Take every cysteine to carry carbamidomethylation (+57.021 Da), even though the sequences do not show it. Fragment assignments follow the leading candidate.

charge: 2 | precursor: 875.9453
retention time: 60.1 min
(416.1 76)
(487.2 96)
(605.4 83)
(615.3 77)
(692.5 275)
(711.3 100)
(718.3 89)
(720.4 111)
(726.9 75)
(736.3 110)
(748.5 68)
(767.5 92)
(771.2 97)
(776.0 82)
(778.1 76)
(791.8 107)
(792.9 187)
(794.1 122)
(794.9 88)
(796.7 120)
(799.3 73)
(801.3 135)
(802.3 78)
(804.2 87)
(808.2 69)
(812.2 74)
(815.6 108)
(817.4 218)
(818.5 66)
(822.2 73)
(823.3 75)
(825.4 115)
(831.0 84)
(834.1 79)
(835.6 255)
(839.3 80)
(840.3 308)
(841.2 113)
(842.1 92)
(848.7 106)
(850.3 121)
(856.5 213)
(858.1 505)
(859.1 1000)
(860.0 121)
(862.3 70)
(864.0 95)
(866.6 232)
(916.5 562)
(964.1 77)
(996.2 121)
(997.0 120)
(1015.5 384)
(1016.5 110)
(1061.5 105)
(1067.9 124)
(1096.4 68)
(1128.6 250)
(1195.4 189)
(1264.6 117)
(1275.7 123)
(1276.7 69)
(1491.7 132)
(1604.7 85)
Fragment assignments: 416.1 is y4 | 487.2 is y5 | 615.3 is y6 | 801.3 is y8 | 916.5 is y9 | 1015.5 is y10 | 1128.6 is y11 | 1275.7 is y12 | 825.4 is y16^2+ | 736.3 is b7 | 1264.6 is b12 | 1491.7 is b15 | 1604.7 is b16 | 718.3 is b7-H2O | 817.4 is b8-H2O | 802.3 is y8 13C | 818.5 is b8-H2O 13C | 1016.5 is y10 13C | 1276.7 is y12 13C
Possible identities:
* TAESSFLVDDAQAGVLK (0.99)
Theoretical neutral mass: 1749.8785 Da
Mass error: -1.4 ppm
Bonds covered: 11 of 16
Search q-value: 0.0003
Stretches of unproven order: A2-S5, D10-A11, G14-V15

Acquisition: Only two runs are present: one labelled as a control and one labelled 'PDSSalt', probably a salt treatment or a different sample type. Enzyme used for proteolysis: trypsin. The fragmentation method was CID. Low-resolution MS/MS; allow 0.5 m/z on fragment masses.